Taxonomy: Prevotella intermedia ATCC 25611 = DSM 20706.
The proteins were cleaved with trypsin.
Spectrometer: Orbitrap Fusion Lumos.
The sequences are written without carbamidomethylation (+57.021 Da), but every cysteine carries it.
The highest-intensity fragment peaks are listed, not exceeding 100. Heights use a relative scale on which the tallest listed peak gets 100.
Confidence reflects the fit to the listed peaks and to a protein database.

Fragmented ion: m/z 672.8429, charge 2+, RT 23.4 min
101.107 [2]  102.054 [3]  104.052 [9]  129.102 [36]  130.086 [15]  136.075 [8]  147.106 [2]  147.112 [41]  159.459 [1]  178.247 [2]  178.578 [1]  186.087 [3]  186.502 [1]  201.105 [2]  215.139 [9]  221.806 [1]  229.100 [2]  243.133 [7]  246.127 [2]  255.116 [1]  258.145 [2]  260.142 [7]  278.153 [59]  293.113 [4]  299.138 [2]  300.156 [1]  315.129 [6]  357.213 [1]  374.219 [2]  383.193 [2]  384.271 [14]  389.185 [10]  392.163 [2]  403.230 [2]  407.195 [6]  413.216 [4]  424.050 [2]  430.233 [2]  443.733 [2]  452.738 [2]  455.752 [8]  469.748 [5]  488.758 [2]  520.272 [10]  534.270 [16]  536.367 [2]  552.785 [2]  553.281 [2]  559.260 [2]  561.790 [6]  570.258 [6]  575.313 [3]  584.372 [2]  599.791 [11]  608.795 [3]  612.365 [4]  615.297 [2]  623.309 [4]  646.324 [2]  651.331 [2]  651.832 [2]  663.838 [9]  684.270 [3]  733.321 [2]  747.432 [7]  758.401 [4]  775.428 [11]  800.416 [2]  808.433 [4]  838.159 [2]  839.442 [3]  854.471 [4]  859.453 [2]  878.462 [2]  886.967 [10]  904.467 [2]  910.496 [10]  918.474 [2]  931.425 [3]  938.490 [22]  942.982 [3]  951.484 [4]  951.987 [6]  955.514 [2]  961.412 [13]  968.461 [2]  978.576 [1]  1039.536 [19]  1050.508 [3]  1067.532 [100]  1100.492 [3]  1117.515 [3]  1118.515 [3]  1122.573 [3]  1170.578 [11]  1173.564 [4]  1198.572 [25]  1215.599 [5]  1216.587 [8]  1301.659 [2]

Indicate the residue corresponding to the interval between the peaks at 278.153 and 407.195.
A difference of 129.042 is observed; it matches glutamate (E), residue mass 129.043.

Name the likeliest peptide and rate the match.
1. VKRPMYYEMK: 99%

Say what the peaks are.
K immonium at 101.11, E immonium at 102.05, M immonium at 104.05, y1-H2O at 129.10, y1-NH3 at 130.09, Y immonium at 136.08, y1 at 147.11, int PM-CO at 201.11, int PM at 229.10, y2-H2O at 260.14, y2 at 278.15, int YE at 293.11, b3 at 384.27, y3-H2O at 389.19, int PMY at 392.16, y3 at 407.20, b7++ at 469.75, b8++ at 534.27, y8++ at 559.26, y4 at 570.26, a5 at 584.37, b9++ at 599.79, b5 at 612.37, y9++ at 623.31, p-H2O++ at 663.84, int PMYYE at 684.27, y5 at 733.32, a6 at 747.43, b6-NH3 at 758.40, b6 at 775.43, a7 at 910.50, b7 at 938.49, y7 at 961.41, a8 at 1039.54, b8-NH3 at 1050.51, b8 at 1067.53, y8-NH3 at 1100.49, y8 at 1117.52, y8 M+1 at 1118.52, a9 at 1170.58, b9 at 1198.57

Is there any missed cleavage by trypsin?
The enzyme failed to cut after K2, giving a count of 1.

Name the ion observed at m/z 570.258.
Ion: y4. m/z: 570.258. Corresponds to the last 4 residues (YEMK), charge 1+.

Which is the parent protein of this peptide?
Polysaccharide biosynthesis/export protein (PIOMA14_I_0091, A0A0S3UGE9), residues 371 to 380; the same sequence is also encoded elsewhere (other genes: 12).